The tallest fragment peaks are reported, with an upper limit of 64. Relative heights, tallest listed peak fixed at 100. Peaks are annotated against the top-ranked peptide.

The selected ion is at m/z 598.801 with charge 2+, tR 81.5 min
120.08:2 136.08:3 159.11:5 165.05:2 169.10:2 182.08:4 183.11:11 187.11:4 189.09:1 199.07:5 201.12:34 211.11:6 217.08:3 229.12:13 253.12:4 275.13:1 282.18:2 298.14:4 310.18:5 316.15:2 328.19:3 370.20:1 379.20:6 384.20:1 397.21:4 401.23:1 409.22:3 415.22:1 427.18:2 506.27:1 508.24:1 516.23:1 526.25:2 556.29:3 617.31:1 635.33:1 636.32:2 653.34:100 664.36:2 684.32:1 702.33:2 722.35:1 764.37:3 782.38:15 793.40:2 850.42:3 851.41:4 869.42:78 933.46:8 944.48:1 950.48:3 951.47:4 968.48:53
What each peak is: {"y2": 253.12, "y3": 409.22, "y4": 556.29, "y5": 653.34, "y6": 782.38, "y7": 869.42, "y8": 968.48, "b2": 229.12, "b3": 328.19, "b4": 415.22, "b8": 944.48, "y5-H2O": 635.33, "y5-NH3": 636.32, "y6-H2O": 764.37, "y7-H2O": 851.41, "y8-H2O": 950.48, "b2-H2O": 211.11, "b3-H2O": 310.18, "b4-H2O": 397.21, "b5-H2O": 526.25, "a2": 201.12, "internal VS-CO": 159.11, "internal VS-H2O": 169.10, "internal VS": 187.11, "internal SE-CO": 189.09, "internal SE-H2O": 199.07, "internal SE": 217.08, "internal VSE-H2O": 298.14, "internal VSE": 316.15, "internal PFR": 401.23, "immonium F": 120.08}
Proposed sequence: EVVSEPFRSF
Assignment confidence: 0.99
Mods: none; Formula: C55H81N13O17; Monoisotopic mass: 1195.5873 Da; Share of listed intensity explained: 86%; From protein: 26S proteasome non-ATPase regulatory subunit 2 (PSMD2, Q13200); Neutral mass: 1195.587 Da
Another precursor seems to contribute: HHIYLEGTLL [z=2] - b2 275.13, b5 664.36, b6 793.40, b7 850.42, b8 951.47

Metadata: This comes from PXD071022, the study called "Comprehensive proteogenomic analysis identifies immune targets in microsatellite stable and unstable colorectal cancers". organism=Homo sapiens. The sample: material: primary tumor tissue (colon); clinical group: colorectal adenocarcinoma; extract: HLA class I peptides (W6/32 immunoprecipitation). Peptides analyzed as is, no protease digest. Data were collected on Orbitrap Ascend.